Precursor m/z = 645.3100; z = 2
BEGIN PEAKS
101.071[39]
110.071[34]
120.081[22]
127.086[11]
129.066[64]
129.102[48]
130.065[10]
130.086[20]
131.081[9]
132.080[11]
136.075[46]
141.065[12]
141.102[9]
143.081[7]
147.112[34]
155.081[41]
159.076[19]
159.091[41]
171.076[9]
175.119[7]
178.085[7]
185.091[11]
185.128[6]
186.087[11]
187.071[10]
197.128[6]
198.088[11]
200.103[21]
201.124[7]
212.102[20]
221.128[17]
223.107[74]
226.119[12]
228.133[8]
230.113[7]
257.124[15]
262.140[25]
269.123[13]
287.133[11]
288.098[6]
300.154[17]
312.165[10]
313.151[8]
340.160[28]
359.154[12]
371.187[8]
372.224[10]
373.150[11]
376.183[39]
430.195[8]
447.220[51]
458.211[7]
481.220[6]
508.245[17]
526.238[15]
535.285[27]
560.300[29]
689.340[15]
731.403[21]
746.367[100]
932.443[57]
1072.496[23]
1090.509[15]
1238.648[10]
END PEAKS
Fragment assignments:
  147.112 y1 +K
  262.140 y2 +D
  376.183 y3 +N
  447.220 y4 +A
  560.300 y5 +L
  689.340 y6 +E
  746.367 y7 +G
  932.443 y8 +W
  1090.509 y10 +GT
  129.066 b2 +GA
  200.103 b3 +A
  257.124 b4 +G
  129.102 y1-H2O
  130.086 y1-NH3
  359.154 y3-NH3
  430.195 y4-NH3
  458.211 y8-NH3²⁺
  508.245 y9-H2O²⁺
  1072.496 y10-H2O
  340.160 b5-H2O
  526.238 b6-H2O
  101.071 a2
  131.081 int. GT-CO
  141.065 int. GT-H2O
  143.081 int. AA
  159.076 int. GT
  185.128 int. LA
  186.087 int. AN
  187.071 int. GE
  212.102 int. AGT-H2O
  230.113 int. AGT
  300.154 int. GEL
  373.150 int. WGE
  159.091 imm. W
Putative peptide: GAAGTWGELANDK, almost certain, 99%
Elemental formula: C55H84N16O20; Precursor error: +0.5 ppm; Intensity explained: 64%; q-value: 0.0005; From protein: Srp40 protein (DASC09_015440, A0AAV5QHU5); Protein positions: 284-296

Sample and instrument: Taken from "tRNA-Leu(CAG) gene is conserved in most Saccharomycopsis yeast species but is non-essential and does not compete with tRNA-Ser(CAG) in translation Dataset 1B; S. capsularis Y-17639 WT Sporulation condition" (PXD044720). The biological source of the sample is Saccharomycopsis capsularis. Cells from YM agar (25 °C, 24 days) lysed and digested with LysC/trypsin using Preomics iST kit, with or without iST fractionation; C18 nanoLC, 60 or 180 min gradient, Q Exactive DDA top-12 HCD. The sample: strain: Y-17639; genotype: wild type; material: cells; medium: YM agar; time: 24 days; condition: sporulation. Proteolysis was carried out with trypsin. Instrument = Q Exactive. Fragments with a clear isotope pattern were recalculated as singly charged ions.